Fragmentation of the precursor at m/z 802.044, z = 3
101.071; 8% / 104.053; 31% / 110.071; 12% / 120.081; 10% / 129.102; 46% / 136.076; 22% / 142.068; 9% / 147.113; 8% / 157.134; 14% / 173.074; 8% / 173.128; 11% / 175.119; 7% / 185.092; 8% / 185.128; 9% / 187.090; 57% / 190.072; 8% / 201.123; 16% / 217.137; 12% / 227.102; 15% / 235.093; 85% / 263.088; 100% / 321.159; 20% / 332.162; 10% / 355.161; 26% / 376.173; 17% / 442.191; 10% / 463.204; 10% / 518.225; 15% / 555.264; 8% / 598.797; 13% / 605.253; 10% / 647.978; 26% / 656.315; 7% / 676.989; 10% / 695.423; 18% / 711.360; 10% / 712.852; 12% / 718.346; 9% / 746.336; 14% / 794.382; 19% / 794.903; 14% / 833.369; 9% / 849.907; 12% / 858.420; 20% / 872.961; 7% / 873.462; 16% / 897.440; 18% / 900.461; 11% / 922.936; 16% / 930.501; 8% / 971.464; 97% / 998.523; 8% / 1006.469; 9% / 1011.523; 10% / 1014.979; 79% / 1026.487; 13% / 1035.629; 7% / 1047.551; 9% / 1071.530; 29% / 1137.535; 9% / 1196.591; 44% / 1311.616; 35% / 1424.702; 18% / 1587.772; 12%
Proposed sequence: MMISPEQYIDGLEWRYAC[Propionamide]K 75% or something else 25%
Precursor neutral mass: 2403.110 Da
Assigned peaks: 101.071 -> immonium Q | 104.053 -> immonium M | 129.102 -> y(1)-H2O | 136.076 -> immonium Y | 147.113 -> y(1) | 173.128 -> internal IS-CO | 185.092 -> internal SP | 201.123 -> internal IS | 227.102 -> internal PE | 235.093 -> a(2) | 263.088 -> b(2) | 321.159 -> y(2) | 332.162 -> internal MIS | 355.161 -> internal PEQ | 376.173 -> b(3) | 442.191 -> internal SPEQ | 463.204 -> b(4) | 518.225 -> internal PEQY | 555.264 -> y(4) | 598.797 -> y(9)^2 | 656.315 -> y(10)^2 | 676.989 -> y(16)^3 | 711.360 -> y(5) | 712.852 -> y(11)^2 | 746.336 -> internal PEQYID | 794.382 -> y(12)^2 | 849.907 -> y(13)-NH3^2 | 858.420 -> y(13)^2 | 897.440 -> y(6) | 922.936 -> y(14)^2 | 971.464 -> y(15)^2 | 1006.469 -> y(16)-NH3^2 | 1014.979 -> y(16)^2 | 1026.487 -> y(7) | 1071.530 -> y(17)^2 | 1196.591 -> y(9) | 1311.616 -> y(10) | 1424.702 -> y(11) | 1587.772 -> y(12)

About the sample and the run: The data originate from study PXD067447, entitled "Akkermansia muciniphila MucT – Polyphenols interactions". Biological source: Akkermansia muciniphila ATCC BAA-835. Conditions of this sample: strain: MucT (ATCC BAA-835); material: cells; medium: basal medium; treatment: vehicle control; time: 12 h. Proteolysis: trypsin. These are HCD spectra acquired on Orbitrap Exploris 480.